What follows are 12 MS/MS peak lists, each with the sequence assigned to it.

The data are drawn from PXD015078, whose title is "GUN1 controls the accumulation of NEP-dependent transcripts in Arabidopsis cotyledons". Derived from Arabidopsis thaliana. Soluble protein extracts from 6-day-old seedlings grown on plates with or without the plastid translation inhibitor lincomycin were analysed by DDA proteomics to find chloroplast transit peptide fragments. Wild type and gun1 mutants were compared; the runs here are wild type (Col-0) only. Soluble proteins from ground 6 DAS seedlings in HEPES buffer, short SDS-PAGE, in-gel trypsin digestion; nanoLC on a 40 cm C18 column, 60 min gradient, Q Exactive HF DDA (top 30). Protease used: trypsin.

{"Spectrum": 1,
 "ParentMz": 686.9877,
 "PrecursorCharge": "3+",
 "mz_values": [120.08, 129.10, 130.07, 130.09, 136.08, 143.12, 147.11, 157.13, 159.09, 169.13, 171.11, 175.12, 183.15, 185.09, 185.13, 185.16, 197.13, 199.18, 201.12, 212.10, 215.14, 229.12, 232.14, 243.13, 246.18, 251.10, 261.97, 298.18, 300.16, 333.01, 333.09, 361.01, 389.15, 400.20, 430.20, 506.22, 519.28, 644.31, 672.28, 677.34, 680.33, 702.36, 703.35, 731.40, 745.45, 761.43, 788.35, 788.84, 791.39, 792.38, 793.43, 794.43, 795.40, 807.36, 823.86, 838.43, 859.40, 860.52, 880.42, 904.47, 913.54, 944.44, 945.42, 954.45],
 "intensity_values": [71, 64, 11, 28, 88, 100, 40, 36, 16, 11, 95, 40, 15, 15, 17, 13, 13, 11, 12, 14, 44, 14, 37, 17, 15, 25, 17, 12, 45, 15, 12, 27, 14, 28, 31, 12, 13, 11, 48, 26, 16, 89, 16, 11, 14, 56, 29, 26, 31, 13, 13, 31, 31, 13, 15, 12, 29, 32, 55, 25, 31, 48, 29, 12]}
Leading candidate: AVELAGC(+57.02)DWIHVDVM(+15.99)DGR (prob. 90%)
Formula: C87H135N25O29S2; Mass error: +5.5 ppm; Intensity explained: 30%
Fragment ions:
| m/z | ion |
|---|---|
| 143.12 | a2 |
| 171.11 | b2 |
| 880.42 | y8-CH4SO |
| 944.44 | y8 |
| 300.16 | b3 |
| 175.12 | y1 |
| 232.14 | y2 |
| 430.20 | y4-CH4SO |
| 788.35 | y13++ |
| 159.09 | W immonium |
| 823.86 | y14++ |
| 807.36 | y7 |
| 333.09 | int(GC(+57.02)D) |
| 644.31 | y6-CH4SO |

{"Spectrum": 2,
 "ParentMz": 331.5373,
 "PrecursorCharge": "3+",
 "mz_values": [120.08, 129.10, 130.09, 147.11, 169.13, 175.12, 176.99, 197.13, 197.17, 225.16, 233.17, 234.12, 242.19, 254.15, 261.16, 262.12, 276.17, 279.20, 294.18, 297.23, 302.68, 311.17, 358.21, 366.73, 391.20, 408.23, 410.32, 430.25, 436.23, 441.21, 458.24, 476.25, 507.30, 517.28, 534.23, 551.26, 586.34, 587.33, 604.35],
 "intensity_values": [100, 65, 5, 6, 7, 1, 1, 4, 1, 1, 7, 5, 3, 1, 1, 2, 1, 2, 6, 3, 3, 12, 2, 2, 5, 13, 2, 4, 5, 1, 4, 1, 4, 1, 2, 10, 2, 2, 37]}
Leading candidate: FLKPVNFK (prob. 99%)
Formula: C50H77N11O10; Mass error: +4.6 ppm; Intensity explained: 89%
Fragment ions:
| m/z | ion |
|---|---|
| 120.08 | F immonium |
| 129.10 | y1-H2O |
| 604.35 | y5 |
| 408.23 | y3 |
| 311.17 | int(PVN) |
| 169.13 | int(PV-CO) |
| 233.17 | a2 |
| 294.18 | y2 |
| 147.11 | y1 |
| 234.12 | int(NF-CO) |
| 391.20 | y3-NH3 |
| 130.09 | y1-NH3 |
| 507.30 | y4 |
| 197.13 | int(PV) |
| 458.24 | int(PVNF) |
| 302.68 | y5++ |
| 242.19 | int(LK) |
| 587.33 | y5-NH3 |
| 366.73 | y6++ |
| 358.21 | y6-NH3++ |
| 262.12 | int(NF) |
| 261.16 | b2 |
| 276.17 | y2-H2O |
| 254.15 | y4++ |

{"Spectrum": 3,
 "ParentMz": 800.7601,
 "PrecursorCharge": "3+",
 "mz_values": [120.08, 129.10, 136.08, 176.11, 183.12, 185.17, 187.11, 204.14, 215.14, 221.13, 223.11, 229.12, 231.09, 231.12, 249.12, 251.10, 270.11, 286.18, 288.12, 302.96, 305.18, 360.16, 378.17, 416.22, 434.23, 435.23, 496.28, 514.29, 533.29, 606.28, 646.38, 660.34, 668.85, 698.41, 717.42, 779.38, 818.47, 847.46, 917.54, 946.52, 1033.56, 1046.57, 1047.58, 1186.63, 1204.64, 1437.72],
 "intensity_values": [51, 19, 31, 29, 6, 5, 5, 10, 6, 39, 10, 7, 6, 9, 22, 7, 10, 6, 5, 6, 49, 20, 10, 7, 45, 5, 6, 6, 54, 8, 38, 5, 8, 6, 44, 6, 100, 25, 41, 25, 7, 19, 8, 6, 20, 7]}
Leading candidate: FTEIDKLVSYGTEVTAIVETGK (prob. 99%)
Formula: C108H174N24O37; Mass error: +4.7 ppm; Intensity explained: 88%
Fragment ions:
| m/z | ion |
|---|---|
| 818.47 | y8 |
| 533.29 | y5 |
| 120.08 | F immonium |
| 305.18 | y3 |
| 434.23 | y4 |
| 717.42 | y7 |
| 917.54 | y9 |
| 221.13 | a2 |
| 646.38 | y6 |
| 136.08 | Y immonium |
| 847.46 | b7 |
| 946.52 | b8 |
| 249.12 | b2 |
| 1204.64 | y12 |
| 360.16 | b3-H2O |
| 129.10 | y1-H2O |
| 1046.57 | y10 |
| 378.17 | b3 |
| 223.11 | int(SY-CO) |
| 270.11 | int(GTE-H2O) |
| 204.14 | y2 |
| 231.12 | b2-H2O |
| 668.85 | b12-H2O++ |
| 606.28 | b5 |
| 1033.56 | b9 |
| 1437.72 | y14-NH3 |
| 416.22 | y4-H2O |
| 251.10 | int(SY) |
| 229.12 | int(ID) |
| 1186.63 | y12-H2O |
| 286.18 | int(TAI) |
| 288.12 | int(GTE) |
| 187.11 | y2-NH3 |

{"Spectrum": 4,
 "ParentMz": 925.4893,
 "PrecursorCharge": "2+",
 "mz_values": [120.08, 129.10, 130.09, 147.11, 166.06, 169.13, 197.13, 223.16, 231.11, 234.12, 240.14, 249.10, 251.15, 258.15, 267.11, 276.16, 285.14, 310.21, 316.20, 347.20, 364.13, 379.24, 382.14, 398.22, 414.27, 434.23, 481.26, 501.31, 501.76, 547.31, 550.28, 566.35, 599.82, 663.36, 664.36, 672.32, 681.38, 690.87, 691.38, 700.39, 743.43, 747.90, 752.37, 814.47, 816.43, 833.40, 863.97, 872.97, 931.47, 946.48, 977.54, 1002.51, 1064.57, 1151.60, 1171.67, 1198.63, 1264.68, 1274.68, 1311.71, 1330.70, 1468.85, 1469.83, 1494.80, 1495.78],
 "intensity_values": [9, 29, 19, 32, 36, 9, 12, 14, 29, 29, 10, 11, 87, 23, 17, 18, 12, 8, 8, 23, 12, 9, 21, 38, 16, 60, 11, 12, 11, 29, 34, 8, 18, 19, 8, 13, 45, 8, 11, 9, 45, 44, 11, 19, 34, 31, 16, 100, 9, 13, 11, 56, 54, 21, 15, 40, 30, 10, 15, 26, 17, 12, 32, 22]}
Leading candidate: EHDPTVSGGGSVIISPLGK (prob. 90%)
Formula: C80H132N22O28; Mass error: +3.2 ppm; Intensity explained: 13%
Fragment ions:
| m/z | ion |
|---|---|
| 147.11 | y1 |
| 129.10 | y1-H2O |
| 382.14 | b3 |
| 130.09 | y1-NH3 |
| 1468.85 | y16 |
| 267.11 | b2 |
| 414.27 | y4 |
| 1171.67 | y13 |
| 364.13 | b3-H2O |
| 501.31 | y5 |
| 249.10 | b2-H2O |

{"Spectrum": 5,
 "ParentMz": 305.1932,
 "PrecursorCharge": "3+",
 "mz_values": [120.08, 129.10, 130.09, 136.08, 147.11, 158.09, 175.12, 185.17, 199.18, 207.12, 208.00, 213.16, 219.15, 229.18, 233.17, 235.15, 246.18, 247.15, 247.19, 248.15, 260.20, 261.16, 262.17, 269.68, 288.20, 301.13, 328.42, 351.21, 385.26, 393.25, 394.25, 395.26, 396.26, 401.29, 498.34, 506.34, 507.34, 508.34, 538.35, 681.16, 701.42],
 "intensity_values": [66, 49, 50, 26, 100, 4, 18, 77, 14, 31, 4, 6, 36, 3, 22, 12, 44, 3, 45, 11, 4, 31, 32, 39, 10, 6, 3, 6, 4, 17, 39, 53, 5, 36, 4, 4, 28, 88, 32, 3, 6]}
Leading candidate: LVYHLLR (prob. 99%)
Formula: C44H72N12O9; Mass error: +3.5 ppm; Intensity explained: 24%
Fragment ions:
| m/z | ion |
|---|---|
| 185.17 | a2 |
| 269.68 | y4++ |
| 401.29 | y3 |
| 538.35 | y4 |
| 136.08 | Y immonium |
| 175.12 | y1 |
| 288.20 | y2 |
| 213.16 | b2 |
| 701.42 | y5 |
| 351.21 | y5++ |
| 158.09 | y1-NH3 |

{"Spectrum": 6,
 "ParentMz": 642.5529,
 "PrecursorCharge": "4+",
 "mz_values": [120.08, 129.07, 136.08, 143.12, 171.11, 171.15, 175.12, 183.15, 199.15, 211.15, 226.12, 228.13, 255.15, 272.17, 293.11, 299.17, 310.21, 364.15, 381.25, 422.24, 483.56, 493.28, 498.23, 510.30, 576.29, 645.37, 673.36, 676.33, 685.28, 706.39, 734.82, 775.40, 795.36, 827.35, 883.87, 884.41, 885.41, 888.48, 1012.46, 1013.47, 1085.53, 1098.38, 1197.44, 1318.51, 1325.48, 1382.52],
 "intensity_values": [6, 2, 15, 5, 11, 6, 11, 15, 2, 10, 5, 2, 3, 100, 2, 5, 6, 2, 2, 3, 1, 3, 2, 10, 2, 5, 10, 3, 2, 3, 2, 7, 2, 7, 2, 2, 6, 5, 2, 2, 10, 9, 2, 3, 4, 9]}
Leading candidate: GAPIVAEYLGGAVNC(+57.02)DAHHM(+15.99)TDPR (prob. 90%)
Formula: C108H167N33O36S2; Mass error: +5.1 ppm; Intensity explained: 70%
Fragment ions:
| m/z | ion |
|---|---|
| 272.17 | y2 |
| 136.08 | Y immonium |
| 183.15 | int(PI-CO) |
| 171.11 | int(VA) |
| 175.12 | y1 |
| 510.30 | int(PIVAE) |
| 211.15 | int(PI) |
| 673.36 | int(PIVAEY) |
| 827.35 | y15++ |
| 310.21 | int(PIV) |
| 143.12 | int(VA-CO) |
| 299.17 | int(LGGA) |
| 226.12 | b3 |
| 255.15 | y2-NH3 |
| 685.28 | y11++ |
| 795.36 | y15-CH4SO++ |
| 364.15 | int(AEY) |
| 381.25 | int(APIV) |
| 734.82 | y12++ |
| 129.07 | b2 |
| 228.13 | int(LGG) |
| 293.11 | int(EY) |

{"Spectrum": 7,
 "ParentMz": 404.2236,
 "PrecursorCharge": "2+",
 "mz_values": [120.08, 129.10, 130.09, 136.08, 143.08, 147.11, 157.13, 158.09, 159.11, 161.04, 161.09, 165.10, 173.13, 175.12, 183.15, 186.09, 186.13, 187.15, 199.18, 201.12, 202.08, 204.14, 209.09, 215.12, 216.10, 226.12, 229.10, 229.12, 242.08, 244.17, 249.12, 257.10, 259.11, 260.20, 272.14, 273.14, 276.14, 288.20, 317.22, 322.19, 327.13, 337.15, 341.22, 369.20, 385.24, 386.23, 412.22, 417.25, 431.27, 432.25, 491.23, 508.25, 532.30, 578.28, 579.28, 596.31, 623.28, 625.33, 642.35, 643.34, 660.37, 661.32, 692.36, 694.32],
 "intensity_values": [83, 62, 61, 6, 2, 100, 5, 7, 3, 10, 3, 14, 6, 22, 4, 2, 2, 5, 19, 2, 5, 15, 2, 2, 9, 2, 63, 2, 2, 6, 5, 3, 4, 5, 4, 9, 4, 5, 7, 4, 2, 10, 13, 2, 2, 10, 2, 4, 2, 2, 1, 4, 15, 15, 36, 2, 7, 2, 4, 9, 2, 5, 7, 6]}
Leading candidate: FQTNIGK (prob. 99%)
Formula: C36H58N10O11; Mass error: +4.9 ppm; Intensity explained: 51%
Fragment ions:
| m/z | ion |
|---|---|
| 147.11 | y1 |
| 120.08 | F immonium |
| 129.10 | y1-H2O |
| 130.09 | y1-NH3 |
| 204.14 | y2 |
| 532.30 | y5 |
| 216.10 | int(TN) |
| 643.34 | y6-NH3 |
| 317.22 | y3 |
| 276.14 | b2 |
| 642.35 | y6-H2O |
| 259.11 | b2-NH3 |
| 431.27 | y4 |
| 660.37 | y6 |
| 186.13 | y2-H2O |
| 491.23 | b4 |

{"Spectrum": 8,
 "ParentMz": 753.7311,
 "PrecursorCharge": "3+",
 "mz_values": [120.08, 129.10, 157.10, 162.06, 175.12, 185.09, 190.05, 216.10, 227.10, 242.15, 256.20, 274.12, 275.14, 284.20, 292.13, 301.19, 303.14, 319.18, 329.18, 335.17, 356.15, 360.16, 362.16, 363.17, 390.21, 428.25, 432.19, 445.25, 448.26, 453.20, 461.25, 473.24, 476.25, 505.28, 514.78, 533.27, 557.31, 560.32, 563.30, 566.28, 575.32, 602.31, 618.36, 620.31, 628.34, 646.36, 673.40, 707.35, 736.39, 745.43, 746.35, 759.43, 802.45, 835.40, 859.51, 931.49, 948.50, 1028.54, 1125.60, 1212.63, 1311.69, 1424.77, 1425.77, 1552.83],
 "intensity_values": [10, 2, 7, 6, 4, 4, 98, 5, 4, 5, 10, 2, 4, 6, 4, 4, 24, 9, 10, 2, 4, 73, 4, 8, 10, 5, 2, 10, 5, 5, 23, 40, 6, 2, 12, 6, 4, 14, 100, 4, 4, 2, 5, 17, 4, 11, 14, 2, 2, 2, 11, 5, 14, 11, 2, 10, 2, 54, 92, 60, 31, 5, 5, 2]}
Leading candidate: (+42.01)-M(+15.99)LGIFSGAIVSPPEELVAAGSR (prob. 99%)
Formula: C100H163N25O32S; Mass error: +4.3 ppm; Intensity explained: 91%
Fragment ions:
| m/z | ion |
|---|---|
| 563.30 | y11++ |
| 190.05 | b1 |
| 1125.60 | y11 |
| 360.16 | b3 |
| 1212.63 | y12 |
| 1028.54 | y10 |
| 473.24 | b4 |
| 1311.69 | y13 |
| 303.14 | b2 |
| 461.25 | y5 |
| 620.31 | b5 |
| 560.32 | y6 |
| 802.45 | y8 |
| 673.40 | y7 |
| 514.78 | y10++ |
| 835.40 | b8 |
| 746.35 | b7-H2O |
| 120.08 | F immonium |
| 390.21 | y4 |
| 445.25 | a4 |
| 931.49 | y9 |
| 329.18 | int(SGAI) |
| 319.18 | y3 |
| 363.17 | int(FSGA) |
| 157.10 | int(SP-CO) |
| 162.06 | a1 |
| 284.20 | int(LGI) |
| 453.20 | int(PPEE) |
| 1425.77 | y14 iso1 |
| 216.10 | int(SGA) |
| 1424.77 | y14 |
| 242.15 | int(GAI) |
| 175.12 | y1 |
| 185.09 | int(SP) |
| 275.14 | a2 |
| 227.10 | int(PE) |
| 566.28 | int(PPEEL) |
| 292.13 | int(FSG) |
| 356.15 | int(PEE) |
| 707.35 | b6 |
| 1552.83 | y16 |
| 602.31 | b5-H2O |
| 274.12 | int(FSG-H2O) |
| 948.50 | b9 |

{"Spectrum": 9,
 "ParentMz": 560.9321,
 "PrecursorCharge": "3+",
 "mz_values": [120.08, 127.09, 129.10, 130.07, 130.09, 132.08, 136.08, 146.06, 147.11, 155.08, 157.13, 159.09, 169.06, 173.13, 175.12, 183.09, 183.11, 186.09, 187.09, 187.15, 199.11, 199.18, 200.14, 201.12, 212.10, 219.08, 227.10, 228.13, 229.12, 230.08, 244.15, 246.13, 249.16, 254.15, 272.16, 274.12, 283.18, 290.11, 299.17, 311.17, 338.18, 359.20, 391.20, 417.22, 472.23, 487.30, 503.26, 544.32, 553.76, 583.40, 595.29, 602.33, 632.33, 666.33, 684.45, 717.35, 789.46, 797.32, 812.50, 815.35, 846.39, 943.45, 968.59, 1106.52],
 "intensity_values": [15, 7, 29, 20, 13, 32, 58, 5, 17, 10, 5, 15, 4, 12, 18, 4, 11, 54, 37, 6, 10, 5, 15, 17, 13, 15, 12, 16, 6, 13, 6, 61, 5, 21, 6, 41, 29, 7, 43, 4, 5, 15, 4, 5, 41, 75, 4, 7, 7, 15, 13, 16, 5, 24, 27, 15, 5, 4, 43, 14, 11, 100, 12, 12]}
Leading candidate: IDATEENELAQEYR (prob. 90%)
Formula: C70H109N19O29; Mass error: +6.3 ppm; Intensity explained: 12%
Fragment ions:
| m/z | ion |
|---|---|
| 136.08 | Y immonium |
| 666.33 | y5 |
| 175.12 | y1 |
| 201.12 | a2 |
| 595.29 | y4 |
| 272.16 | a3 |
| 229.12 | b2 |
| 338.18 | y2 |

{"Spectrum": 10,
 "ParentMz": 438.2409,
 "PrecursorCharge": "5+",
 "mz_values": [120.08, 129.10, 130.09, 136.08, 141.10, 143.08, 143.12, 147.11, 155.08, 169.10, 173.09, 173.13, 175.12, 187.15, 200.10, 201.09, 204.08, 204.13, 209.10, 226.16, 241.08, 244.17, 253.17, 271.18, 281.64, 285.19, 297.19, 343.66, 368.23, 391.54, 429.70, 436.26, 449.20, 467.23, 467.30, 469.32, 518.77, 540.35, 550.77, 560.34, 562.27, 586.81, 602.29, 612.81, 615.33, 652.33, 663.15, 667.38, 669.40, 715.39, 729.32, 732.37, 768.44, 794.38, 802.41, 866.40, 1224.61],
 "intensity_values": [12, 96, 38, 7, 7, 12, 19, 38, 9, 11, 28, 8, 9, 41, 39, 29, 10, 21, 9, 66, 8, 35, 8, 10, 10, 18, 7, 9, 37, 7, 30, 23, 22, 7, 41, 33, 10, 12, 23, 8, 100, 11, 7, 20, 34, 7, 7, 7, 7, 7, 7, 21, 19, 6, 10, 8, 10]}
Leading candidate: KAAPVAEAPKPAEEEEAPKPK (prob. 99%)
Formula: C97H159N25O32; Mass error: +4.5 ppm; Intensity explained: 41%
Fragment ions:
| m/z | ion |
|---|---|
| 129.10 | y1-H2O |
| 226.16 | y2-H2O |
| 467.30 | b5 |
| 147.11 | y1 |
| 130.09 | y1-NH3 |
| 368.23 | b4 |
| 244.17 | y2 |
| 469.32 | y4 |
| 612.81 | y11++ |
| 540.35 | y5 |
| 271.18 | b3 |
| 1224.61 | y11 |
| 253.17 | b3-H2O |
| 652.33 | int(PKPAEE) |
| 297.19 | int(APK) |
| 667.38 | b7 |
| 669.40 | y6 |

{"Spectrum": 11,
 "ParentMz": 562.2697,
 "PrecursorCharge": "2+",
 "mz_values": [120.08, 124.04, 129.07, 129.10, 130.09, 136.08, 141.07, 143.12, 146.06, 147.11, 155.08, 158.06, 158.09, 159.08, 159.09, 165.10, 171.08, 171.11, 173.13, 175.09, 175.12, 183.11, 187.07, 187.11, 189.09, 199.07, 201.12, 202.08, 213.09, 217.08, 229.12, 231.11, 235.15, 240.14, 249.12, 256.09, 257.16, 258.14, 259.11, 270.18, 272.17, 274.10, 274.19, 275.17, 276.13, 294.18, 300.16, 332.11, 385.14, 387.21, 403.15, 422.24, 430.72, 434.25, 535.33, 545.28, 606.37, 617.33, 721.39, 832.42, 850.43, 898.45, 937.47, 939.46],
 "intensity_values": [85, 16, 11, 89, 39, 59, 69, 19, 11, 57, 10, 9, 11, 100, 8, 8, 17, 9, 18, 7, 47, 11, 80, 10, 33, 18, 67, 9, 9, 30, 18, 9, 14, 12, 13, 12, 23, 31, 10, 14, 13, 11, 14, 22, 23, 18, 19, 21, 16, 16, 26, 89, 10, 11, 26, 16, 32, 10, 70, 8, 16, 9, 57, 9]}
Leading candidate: GESEDAIFQK (prob. 99%)
Formula: C48H74N12O19; Mass error: +4.9 ppm; Intensity explained: 61%
Fragment ions:
| m/z | ion |
|---|---|
| 159.08 | a2 |
| 422.24 | y3 |
| 129.10 | y1-H2O |
| 120.08 | F immonium |
| 187.07 | b2 |
| 721.39 | y6 |
| 147.11 | y1 |
| 937.47 | y8 |
| 130.09 | y1-NH3 |
| 189.09 | int(ES-CO) |
| 606.37 | y5 |
| 258.14 | y2-NH3 |
| 217.08 | int(ES) |
| 535.33 | y4 |
| 403.15 | b4 |
| 257.16 | y2-H2O |
| 276.13 | int(FQ) |
| 275.17 | y2 |
| 332.11 | int(SED) |
| 300.16 | int(DAI) |
| 199.07 | int(ES-H2O) |
| 850.43 | y7 |
| 385.14 | b4-H2O |
| 256.09 | b3-H2O |
| 274.10 | b3 |
| 832.42 | y7-H2O |

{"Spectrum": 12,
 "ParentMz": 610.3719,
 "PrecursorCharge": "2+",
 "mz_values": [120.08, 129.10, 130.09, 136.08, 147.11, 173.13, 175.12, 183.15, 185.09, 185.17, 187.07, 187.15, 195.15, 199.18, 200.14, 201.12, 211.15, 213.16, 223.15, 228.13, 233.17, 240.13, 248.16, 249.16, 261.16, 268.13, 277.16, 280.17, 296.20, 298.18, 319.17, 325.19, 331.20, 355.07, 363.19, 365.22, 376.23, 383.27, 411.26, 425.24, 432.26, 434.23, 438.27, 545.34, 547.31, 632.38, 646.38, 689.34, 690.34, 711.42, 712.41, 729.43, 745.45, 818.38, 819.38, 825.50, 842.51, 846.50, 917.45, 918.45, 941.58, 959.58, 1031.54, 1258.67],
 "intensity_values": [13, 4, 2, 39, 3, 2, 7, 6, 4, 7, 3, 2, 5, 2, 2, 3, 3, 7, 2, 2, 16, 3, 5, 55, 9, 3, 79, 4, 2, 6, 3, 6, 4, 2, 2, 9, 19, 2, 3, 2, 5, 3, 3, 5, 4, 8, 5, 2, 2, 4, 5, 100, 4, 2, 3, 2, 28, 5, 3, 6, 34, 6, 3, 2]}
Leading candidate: IFLTVVLADTK (prob. 99%)
Formula: C58H98N12O16; Mass error: +5.6 ppm; Intensity explained: 13%
Fragment ions:
| m/z | ion |
|---|---|
| 233.17 | a2 |
| 120.08 | F immonium |
| 261.16 | b2 |
| 959.58 | y9 |
| 846.50 | y8 |
| 646.38 | y6 |
| 248.16 | y2 |
| 547.31 | y5 |
| 129.10 | y1-H2O |
| 745.45 | y7 |
| 147.11 | y1 |
| 434.23 | y4 |
| 363.19 | y3 |
| 130.09 | y1-NH3 |